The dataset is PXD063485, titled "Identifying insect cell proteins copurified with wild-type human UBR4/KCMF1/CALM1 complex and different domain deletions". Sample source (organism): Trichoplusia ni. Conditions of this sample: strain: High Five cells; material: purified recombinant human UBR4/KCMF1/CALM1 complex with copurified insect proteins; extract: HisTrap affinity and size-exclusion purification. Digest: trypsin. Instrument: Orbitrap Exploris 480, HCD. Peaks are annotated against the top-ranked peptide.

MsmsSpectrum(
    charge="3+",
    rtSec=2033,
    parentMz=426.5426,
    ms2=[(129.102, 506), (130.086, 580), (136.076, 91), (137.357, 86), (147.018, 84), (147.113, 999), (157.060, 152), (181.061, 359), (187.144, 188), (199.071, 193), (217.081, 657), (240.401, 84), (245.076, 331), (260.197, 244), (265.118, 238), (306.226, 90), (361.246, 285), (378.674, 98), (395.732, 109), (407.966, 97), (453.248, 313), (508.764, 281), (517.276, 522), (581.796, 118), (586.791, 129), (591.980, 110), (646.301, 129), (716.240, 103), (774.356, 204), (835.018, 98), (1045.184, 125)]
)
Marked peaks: 129.102 -> y1-H2O | 130.086 -> y1-NH3 | 147.113 -> y1 | 217.081 -> a2 | 245.076 -> b2 | 260.197 -> y2 | 361.246 -> y3 | 395.732 -> y6^2+ | 453.248 -> y7^2+ | 508.764 -> y8-NH3^2+ | 517.276 -> y8^2+ | 581.796 -> y9^2+
Possible sequences: {"DEQDRC[+57.0215]ITIK": "very high, 99%"}
Calculated mass: 1276.6082 Da | Error: -1.7 ppm | Measured neutral mass: 1276.606 Da | Order taken from the database: R5-I7